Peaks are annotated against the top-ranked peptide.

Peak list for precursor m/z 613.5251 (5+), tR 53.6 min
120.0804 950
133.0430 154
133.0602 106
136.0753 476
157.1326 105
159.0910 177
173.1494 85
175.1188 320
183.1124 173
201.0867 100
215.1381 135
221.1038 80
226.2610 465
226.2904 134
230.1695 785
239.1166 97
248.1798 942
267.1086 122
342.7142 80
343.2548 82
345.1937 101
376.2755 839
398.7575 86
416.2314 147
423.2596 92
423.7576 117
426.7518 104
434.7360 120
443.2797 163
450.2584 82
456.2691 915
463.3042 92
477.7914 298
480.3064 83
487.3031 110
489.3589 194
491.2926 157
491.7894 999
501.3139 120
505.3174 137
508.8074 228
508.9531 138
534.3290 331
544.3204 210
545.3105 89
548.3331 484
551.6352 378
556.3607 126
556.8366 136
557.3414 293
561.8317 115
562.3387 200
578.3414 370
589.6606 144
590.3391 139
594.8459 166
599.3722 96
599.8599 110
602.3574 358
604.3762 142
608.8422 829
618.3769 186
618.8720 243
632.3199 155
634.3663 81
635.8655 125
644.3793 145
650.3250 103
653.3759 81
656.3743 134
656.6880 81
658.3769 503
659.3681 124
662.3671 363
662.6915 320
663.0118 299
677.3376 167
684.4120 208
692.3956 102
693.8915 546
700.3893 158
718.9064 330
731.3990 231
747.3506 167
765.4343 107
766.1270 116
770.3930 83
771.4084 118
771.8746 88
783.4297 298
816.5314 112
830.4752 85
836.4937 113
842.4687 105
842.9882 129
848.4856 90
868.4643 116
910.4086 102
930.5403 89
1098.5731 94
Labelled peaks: 175.1188 [y1 +R]; 602.3574 [y5]; 731.3990 [y6 +E]; 868.4643 [y7 +H]; 434.7360 [y7 2+]; 1098.5731 [y9 +TE]; 423.2596 [b3 2+ +[+229.1629]-K[+229.1629]EE]; 544.3204 [b5 2+ +LE]; 608.8422 [b6 2+ +E]; 658.3769 [b7 2+ +V]; 693.8915 [b8 2+ +A]; 551.6352 [b10 3+ +HE]; 230.1695 [cleaved tag]
Shortlist:
1. [+229.1629]-K[+229.1629]EELEEVAHELAETEHENTVLR: very high, 99%
Matched intensity: 21% | Bonds covered: 11 of 21 | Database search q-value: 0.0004 | From protein: Outer dense fiber protein 2 (ODF2, Q5BJF6) | Species: Homo sapiens | Observed mass: 3062.589 Da | Stretches of unproven order: K1-E3, L4-E5, H9-E10, L11-E13, T14-E15, N18-L21

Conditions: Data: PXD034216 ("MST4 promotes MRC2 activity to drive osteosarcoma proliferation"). Organism(s): Homo sapiens. The sample: strain: SaOS-2; material: osteosarcoma cells; tmt mix: MST4 overexpression and empty vector control, three replicates each. Cleaved with trypsin. Peptides were fragmented with HCD and the spectra were recorded on Orbitrap Fusion.